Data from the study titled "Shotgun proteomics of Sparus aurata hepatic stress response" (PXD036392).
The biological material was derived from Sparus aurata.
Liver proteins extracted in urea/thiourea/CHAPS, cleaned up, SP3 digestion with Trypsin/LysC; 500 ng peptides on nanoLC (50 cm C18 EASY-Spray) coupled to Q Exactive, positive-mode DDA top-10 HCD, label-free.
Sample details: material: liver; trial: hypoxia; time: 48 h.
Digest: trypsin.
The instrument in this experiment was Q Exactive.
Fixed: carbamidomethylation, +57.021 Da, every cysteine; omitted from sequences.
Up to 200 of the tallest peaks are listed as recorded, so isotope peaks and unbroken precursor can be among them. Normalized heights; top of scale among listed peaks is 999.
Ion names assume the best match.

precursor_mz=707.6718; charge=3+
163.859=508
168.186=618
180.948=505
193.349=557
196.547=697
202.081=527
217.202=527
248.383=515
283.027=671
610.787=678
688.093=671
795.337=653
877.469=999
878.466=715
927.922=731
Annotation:
- 877.469: y7
- 202.081: b2
- 878.466: y7 iso1
Candidate peptides:
1. NSYYGAESASITPLEDLYK	60%
Measured neutral mass: 2119.994 Da